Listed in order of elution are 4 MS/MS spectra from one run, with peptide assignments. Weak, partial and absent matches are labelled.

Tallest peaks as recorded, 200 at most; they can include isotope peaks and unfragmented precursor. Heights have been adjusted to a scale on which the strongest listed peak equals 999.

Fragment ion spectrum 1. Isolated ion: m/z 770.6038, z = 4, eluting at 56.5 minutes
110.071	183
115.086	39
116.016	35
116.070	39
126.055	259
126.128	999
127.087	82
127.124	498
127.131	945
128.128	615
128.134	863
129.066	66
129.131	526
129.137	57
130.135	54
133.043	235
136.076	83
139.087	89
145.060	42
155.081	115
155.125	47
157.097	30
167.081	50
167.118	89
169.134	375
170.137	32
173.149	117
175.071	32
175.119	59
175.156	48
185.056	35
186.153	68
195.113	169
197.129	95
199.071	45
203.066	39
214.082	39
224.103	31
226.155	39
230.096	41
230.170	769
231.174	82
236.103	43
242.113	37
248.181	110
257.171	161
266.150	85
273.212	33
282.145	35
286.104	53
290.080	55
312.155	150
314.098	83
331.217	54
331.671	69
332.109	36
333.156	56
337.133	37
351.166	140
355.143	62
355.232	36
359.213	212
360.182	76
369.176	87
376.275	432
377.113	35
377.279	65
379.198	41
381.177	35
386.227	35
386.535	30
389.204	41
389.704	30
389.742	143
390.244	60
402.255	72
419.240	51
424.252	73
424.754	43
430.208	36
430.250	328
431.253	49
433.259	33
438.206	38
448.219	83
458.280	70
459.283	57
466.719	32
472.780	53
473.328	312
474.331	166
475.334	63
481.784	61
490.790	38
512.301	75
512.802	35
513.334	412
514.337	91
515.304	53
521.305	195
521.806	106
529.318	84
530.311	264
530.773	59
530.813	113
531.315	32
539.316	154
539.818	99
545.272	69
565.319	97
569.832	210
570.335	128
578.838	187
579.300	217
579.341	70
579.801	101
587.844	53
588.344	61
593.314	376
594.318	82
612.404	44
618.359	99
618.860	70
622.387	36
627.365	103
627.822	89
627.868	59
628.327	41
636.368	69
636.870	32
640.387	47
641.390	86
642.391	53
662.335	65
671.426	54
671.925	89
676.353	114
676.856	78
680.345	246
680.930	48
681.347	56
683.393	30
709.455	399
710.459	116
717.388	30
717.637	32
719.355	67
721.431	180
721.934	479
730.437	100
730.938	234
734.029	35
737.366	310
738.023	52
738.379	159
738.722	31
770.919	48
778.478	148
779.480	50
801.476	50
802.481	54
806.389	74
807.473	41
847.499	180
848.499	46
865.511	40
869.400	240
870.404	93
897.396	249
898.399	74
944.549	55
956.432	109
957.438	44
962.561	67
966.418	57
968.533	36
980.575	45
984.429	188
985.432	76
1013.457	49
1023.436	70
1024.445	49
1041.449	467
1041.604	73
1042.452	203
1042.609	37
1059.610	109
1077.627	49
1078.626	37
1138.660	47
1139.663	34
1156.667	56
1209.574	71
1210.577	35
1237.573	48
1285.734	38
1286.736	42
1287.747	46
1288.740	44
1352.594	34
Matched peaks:
110.071,immonium H
126.128,reporter
127.087,internal GP-CO
127.124,reporter
127.131,reporter
128.128,reporter
128.134,reporter
129.131,reporter
129.137,reporter
130.135,reporter
133.043,immonium C(cam)
136.076,immonium Y
145.060,internal SG
155.081,internal GP
167.118,internal PP-CO
169.134,internal PV-CO
170.137,internal PV-CO 13C
175.071,internal DS-CO
185.056,internal DS-H2O
195.113,internal PP
197.129,internal PV
203.066,internal DS
224.103,internal SGP-H2O
230.170,cleaved tag
231.174,cleaved tag 13C
242.113,internal SGP
257.171,y2^2+
282.145,internal PPS
290.080,internal EC[+57.0215]
312.155,internal PVD
314.098,internal DSE-H2O
331.217,a1
332.109,internal DSE
355.143,internal C[+57.0215]PP
355.232,y4^2+
359.213,b1
369.176,internal GPVD
376.275,y1
377.113,internal SEC[+57.0215]
377.279,y1 13C
379.198,internal PPPS
386.535,y8^3+
389.742,y5-H3PO4^2+
390.244,y5-H3PO4^2+ 13C
402.255,a2
430.250,b2
431.253,b2 13C
433.259,y6-H3PO4^2+
481.784,y7-H3PO4^2+
513.334,y2
514.337,y2 13C
530.311,y8-H3PO4^2+
530.773,y7^2+
530.813,y8-H3PO4^2+ 13C
531.315,y8-H3PO4^2+ 13C2
565.319,a3
578.838,y9-H3PO4^2+
579.300,y8^2+
579.341,y9-H3PO4^2+ 13C
579.801,y8^2+ 13C
593.314,b3
594.318,b3 13C
612.404,y3
627.365,y10-H3PO4^2+
627.822,y9^2+
627.868,y10-H3PO4^2+ 13C
628.327,y9^2+ 13C
662.335,b4-H2O
676.353,y10^2+
676.856,y10^2+ 13C
680.345,b4
681.347,b4 13C
709.455,y4
710.459,y4 13C
719.355,b5-H2O
737.366,b5
778.478,y5-H3PO4
779.480,y5-H3PO4 13C
865.511,y6-H3PO4
869.400,a6
870.404,a6 13C
897.396,b6
898.399,b6 13C
956.432,a7
957.438,a7 13C
962.561,y7-H3PO4
966.418,b7-H2O
984.429,b7
985.432,b7 13C
1013.457,a8
1023.436,b8-H2O
1024.445,b8-H2O 13C
1041.449,b8
1042.452,b8 13C
1059.610,y8-H3PO4
1156.667,y9-H3PO4
1209.574,a10
1210.577,a10 13C
1237.573,b10
1352.594,b11
What it could be:
1. [+229.1629]-EAYSGC[+57.0215]SGPVDSEC[+57.0215]PPPPSS[+79.9663]PVHK[+229.1629] - high, 99%

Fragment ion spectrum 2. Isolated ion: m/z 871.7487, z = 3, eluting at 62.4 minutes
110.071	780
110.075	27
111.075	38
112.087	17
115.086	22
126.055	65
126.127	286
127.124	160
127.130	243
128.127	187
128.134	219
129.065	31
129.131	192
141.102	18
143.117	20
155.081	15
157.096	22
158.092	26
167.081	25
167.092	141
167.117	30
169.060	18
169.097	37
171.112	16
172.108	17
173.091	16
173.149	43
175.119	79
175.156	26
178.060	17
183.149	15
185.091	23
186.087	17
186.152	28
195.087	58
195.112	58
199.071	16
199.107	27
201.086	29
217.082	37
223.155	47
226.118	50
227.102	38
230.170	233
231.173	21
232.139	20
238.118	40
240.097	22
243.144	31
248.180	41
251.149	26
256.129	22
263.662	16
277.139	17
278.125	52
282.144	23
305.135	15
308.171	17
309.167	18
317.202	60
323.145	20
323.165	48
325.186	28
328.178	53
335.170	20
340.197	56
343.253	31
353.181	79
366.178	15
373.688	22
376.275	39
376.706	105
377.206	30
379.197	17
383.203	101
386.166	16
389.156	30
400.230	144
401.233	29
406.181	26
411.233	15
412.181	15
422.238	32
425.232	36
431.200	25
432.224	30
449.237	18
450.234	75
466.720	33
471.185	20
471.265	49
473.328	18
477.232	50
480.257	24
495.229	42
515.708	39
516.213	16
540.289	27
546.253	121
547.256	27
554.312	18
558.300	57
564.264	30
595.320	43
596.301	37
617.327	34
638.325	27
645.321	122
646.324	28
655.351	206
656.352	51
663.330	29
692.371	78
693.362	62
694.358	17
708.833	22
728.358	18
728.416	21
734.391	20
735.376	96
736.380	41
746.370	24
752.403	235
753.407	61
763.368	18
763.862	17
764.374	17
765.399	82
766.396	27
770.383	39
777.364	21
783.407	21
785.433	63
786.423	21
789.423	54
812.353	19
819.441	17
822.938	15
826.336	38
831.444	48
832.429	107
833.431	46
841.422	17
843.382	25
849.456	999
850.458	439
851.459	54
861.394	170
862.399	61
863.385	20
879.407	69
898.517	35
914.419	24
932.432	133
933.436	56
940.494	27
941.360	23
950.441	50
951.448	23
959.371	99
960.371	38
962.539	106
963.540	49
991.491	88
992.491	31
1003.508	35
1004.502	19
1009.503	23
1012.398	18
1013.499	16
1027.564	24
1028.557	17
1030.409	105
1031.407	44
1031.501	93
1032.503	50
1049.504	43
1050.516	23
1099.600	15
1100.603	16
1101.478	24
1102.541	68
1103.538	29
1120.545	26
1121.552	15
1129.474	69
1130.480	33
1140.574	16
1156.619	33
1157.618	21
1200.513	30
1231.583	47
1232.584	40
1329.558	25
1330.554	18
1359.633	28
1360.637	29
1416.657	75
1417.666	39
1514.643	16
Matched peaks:
110.071,immonium H
111.075,immonium H 13C
112.087,immonium R-NH3
126.127,reporter
127.124,reporter
127.130,reporter
128.127,reporter
128.134,reporter
129.065,internal AG
129.131,reporter
141.102,internal AP-CO
143.117,internal AV-CO
157.096,internal PS-CO
158.092,y1-NH3
167.081,internal PS-H2O
167.092,internal GH-CO
167.117,internal PP-CO
169.097,internal AP
171.112,internal AV
173.091,internal AE-CO
175.119,y1
185.091,internal PS
186.087,internal QG
195.087,internal GH
195.112,internal PP
201.086,internal AE
223.155,internal HL-CO
226.118,internal PAG
230.170,cleaved tag
231.173,cleaved tag 13C
232.139,y2
238.118,internal PSA-H2O
251.149,internal HL
256.129,internal PSA
282.144,internal PPS
308.171,internal GHL
317.202,b1
323.145,internal QGH
328.178,y7^2+
353.181,internal PPSA
376.706,y8^2+
377.206,y8^2+ 13C
379.197,internal PPPS
383.203,y4-NH3
386.166,internal AEQG
400.230,y4
401.233,y4 13C
425.232,y9^2+
449.237,a2
450.234,internal PPPSA
471.265,y5
477.232,b2
540.289,y6-H2O
546.253,b3-H2O
547.256,b3-H2O 13C
558.300,y6
564.264,b3
638.325,y7-NH3
645.321,b4-H2O
646.324,b4-H2O 13C
655.351,y7
656.352,y7 13C
663.330,b4
734.391,y8-H2O
735.376,y8-NH3
736.380,y8-NH3 13C
746.370,b5-H3PO4
752.403,y8
753.407,y8 13C
777.364,b13-H3PO4^2+
783.407,y16-H2O^2+
826.336,b5-H2O
831.444,y9-H2O
832.429,y9-NH3
833.431,y9-NH3 13C
849.456,y9
850.458,y9 13C
851.459,y9 13C2
861.394,b6-H3PO4
862.399,b6-H3PO4 13C
932.432,b7-H3PO4
933.436,b7-H3PO4 13C
941.360,b6-H2O
959.371,b6
960.371,b6 13C
962.539,y10
963.540,y10 13C
1012.398,b7-H2O
1030.409,b7
1031.407,b7 13C
1031.501,b8-H3PO4
1032.503,b8-H3PO4 13C
1099.600,y11
1100.603,y11 13C
1101.478,a8
1102.541,b9-H3PO4
1103.538,b9-H3PO4 13C
1129.474,b8
1130.480,b8 13C
1156.619,y12
1157.618,y12 13C
1200.513,b9
1231.583,b10-H3PO4
1232.584,b10-H3PO4 13C
1329.558,b10
1330.554,b10 13C
1359.633,b11-H3PO4
1360.637,b11-H3PO4 13C
1416.657,b12-H3PO4
1417.666,b12-H3PO4 13C
1514.643,b12
What it could be:
1. [+229.1629]-SC[+57.0215]SVT[+79.9663]DAVAEQGHLPPPSAPAGR - medium, 75%
2. [+229.1629]-SC[+57.0215]S[+79.9663]VTDAVAEQGHLPPPSAPAGR - very low, 25%
The site of the modification is ambiguous.

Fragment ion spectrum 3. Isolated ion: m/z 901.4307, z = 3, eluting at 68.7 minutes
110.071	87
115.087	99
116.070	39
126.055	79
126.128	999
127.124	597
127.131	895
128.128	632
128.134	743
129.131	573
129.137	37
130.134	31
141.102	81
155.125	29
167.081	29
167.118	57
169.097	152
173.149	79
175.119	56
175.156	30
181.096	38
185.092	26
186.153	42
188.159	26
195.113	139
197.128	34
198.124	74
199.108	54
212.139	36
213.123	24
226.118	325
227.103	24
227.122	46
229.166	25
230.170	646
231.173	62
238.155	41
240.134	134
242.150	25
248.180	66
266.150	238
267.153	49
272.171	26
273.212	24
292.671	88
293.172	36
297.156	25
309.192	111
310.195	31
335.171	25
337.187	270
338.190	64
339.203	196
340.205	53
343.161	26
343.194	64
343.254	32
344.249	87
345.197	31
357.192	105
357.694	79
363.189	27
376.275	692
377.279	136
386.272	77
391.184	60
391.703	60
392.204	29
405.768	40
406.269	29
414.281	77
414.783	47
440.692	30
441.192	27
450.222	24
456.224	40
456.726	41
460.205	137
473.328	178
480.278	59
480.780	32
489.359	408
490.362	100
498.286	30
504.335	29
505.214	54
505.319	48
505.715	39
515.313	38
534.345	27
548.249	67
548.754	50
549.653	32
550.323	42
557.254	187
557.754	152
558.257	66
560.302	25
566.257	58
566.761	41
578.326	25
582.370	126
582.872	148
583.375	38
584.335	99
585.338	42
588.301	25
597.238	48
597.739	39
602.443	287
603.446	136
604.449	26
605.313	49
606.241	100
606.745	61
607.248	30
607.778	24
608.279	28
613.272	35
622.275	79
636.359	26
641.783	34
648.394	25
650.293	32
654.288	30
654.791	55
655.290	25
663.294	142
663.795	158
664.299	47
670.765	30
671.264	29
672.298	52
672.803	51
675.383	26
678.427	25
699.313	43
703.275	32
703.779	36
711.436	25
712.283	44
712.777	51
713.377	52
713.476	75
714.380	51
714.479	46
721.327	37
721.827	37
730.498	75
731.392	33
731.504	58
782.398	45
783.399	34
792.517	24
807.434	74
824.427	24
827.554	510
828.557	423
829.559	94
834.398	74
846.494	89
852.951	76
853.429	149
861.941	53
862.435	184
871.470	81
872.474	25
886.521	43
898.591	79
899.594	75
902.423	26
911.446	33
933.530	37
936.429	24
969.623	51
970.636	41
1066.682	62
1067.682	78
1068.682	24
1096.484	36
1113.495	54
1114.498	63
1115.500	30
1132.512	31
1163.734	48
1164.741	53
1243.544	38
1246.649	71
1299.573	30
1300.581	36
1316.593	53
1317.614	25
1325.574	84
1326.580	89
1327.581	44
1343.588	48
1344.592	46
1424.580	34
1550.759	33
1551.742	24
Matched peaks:
126.128,reporter
127.124,reporter
127.131,reporter
128.128,reporter
128.134,reporter
129.131,reporter
129.137,reporter
130.134,reporter
230.170,cleaved tag
231.173,cleaved tag 13C
240.134,internal PAA
266.150,internal PPA
267.153,internal PPA 13C
292.671,b3-H3PO4^2+
293.172,b3-H3PO4^2+ 13C
297.156,internal APQ
337.187,internal PPAA
338.190,internal PPAA 13C
339.203,internal PQL
340.205,internal PQL 13C
357.192,b4-H3PO4^2+
357.694,b4-H3PO4^2+ 13C
376.275,y1
377.279,y1 13C
386.272,b1
405.768,y5-NH3^2+
406.269,y5-NH3^2+ 13C
414.281,y5^2+
414.783,y5^2+ 13C
440.692,b5-H3PO4^2+
441.192,b5-H3PO4^2+ 13C
489.359,y2
490.362,y2 13C
498.286,b2-NH3
505.214,b6-H3PO4^2+
505.715,b6-H3PO4^2+ 13C
515.313,b2
578.326,internal PAAPQL
582.370,y9^2+
582.872,y9^2+ 13C
583.375,y9^2+ 13C2
584.335,b3-H3PO4
585.338,b3-H3PO4 13C
602.443,y3
603.446,y3 13C
604.449,y3 13C2
606.241,b8-H3PO4^2+
606.745,b8-H3PO4^2+ 13C
607.248,b8-H3PO4^2+ 13C2
670.765,b9-H3PO4^2+
671.264,b9-H3PO4^2+ 13C
713.377,b4-H3PO4
713.476,y4-NH3
714.479,y4-NH3 13C
730.498,y4
731.504,y4 13C
827.554,y5
828.557,y5 13C
829.559,y5 13C2
898.591,y6
899.594,y6 13C
969.623,y7
1066.682,y8
1067.682,y8 13C
1068.682,y8 13C2
1163.734,y9
1164.741,y9 13C
What it could be:
1. [+229.1629]-RES[+79.9663]ES[+79.9663]ESDETPPAAPQLIK[+229.1629] - medium, 75%
2. [+229.1629]-RES[+79.9663]ESES[+79.9663]DETPPAAPQLIK[+229.1629] - very low, 15%
3. [+229.1629]-RES[+79.9663]ESESDET[+79.9663]PPAAPQLIK[+229.1629] - very low, 10%
The site of the modification is ambiguous.

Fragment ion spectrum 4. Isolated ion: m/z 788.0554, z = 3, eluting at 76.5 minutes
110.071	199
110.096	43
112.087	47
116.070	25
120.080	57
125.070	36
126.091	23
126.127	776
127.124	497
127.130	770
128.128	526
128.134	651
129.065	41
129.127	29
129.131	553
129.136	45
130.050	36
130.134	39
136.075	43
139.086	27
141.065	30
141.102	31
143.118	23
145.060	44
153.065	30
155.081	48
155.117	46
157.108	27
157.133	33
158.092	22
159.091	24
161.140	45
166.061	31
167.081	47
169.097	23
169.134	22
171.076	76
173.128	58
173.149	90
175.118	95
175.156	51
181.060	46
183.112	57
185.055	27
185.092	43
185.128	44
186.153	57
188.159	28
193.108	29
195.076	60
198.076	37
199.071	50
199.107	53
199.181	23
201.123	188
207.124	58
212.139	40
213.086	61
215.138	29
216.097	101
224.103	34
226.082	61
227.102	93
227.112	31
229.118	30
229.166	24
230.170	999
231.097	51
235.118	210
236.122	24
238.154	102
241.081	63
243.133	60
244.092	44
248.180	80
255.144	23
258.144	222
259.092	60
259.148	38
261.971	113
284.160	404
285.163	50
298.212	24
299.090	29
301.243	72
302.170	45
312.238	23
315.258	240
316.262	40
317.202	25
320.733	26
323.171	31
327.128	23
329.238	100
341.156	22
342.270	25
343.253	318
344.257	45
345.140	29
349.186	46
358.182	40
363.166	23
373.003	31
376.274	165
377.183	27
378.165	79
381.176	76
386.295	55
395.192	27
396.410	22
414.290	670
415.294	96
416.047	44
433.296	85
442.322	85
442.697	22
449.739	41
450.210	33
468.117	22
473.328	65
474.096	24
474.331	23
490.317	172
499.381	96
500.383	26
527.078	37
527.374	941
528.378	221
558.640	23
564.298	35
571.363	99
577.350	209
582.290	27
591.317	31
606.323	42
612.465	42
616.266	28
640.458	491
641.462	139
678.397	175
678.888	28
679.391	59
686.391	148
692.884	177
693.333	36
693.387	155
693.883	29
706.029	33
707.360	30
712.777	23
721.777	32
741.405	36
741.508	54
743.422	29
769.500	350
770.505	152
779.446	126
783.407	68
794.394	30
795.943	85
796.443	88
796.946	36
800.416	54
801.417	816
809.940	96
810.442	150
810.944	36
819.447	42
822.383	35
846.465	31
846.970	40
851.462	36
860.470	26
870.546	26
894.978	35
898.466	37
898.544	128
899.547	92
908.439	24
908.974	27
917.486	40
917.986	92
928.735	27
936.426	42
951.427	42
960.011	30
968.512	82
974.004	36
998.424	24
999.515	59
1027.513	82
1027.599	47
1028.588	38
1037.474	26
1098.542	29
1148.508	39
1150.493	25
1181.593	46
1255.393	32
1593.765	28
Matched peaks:
110.071,immonium H
112.087,immonium R-NH3
126.127,reporter
127.124,reporter
127.130,reporter
128.128,reporter
128.134,reporter
129.127,reporter
129.131,reporter
129.136,reporter
130.134,reporter
157.133,internal AL-CO
185.128,internal AL
201.123,y2-H3PO4
207.124,internal PH-CO
213.086,internal ET-H2O
215.138,internal LE-CO
216.097,internal TN
226.082,internal EN-H2O
230.170,cleaved tag
231.097,internal ET
235.118,internal PH
236.122,internal PH 13C
241.081,internal EE-H2O
243.133,internal LE
244.092,internal EN
259.092,internal EE
298.212,internal ALL
302.170,y3-H3PO4
315.258,a1
316.262,a1 13C
327.128,internal TNE-H2O
343.253,b1
344.257,b1 13C
345.140,internal TNE
358.182,internal NSR
386.295,a2
414.290,b2
415.294,b2 13C
450.210,internal PHTN
499.381,a3
500.383,a3 13C
527.374,b3
528.378,b3 13C
612.465,a4
640.458,b4
641.462,b4 13C
692.884,b10^2+
693.387,b10^2+ 13C
693.883,b10^2+ 13C2
741.405,b11^2+
741.508,a5
769.500,b5
770.505,b5 13C
809.940,b12^2+
810.442,b12^2+ 13C
810.944,b12^2+ 13C2
851.462,b13-H2O^2+
860.470,b13^2+
870.546,a6
898.544,b6
899.547,b6 13C
908.974,b14-NH3^2+
917.486,b14^2+
What it could be:
1. [+229.1629]-IALLEEENSRPHTNETS[+79.9663]L - medium, 80%
2. [+229.1629]-IALLEEENSRPHTNET[+79.9663]SL - very low, 15%
The site of the modification is ambiguous.

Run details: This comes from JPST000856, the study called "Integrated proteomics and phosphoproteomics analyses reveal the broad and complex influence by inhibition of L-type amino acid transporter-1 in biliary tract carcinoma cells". The origin of the sample is Homo sapiens. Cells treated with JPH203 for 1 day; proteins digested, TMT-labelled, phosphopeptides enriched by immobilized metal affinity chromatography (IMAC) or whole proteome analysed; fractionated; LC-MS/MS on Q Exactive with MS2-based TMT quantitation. Conditions of this sample: strain: HuCCT1; material: biliary tract cancer cells; extract: IMAC phosphopeptide enrichment. enzyme=trypsin. Mass spectrometer: Q Exactive.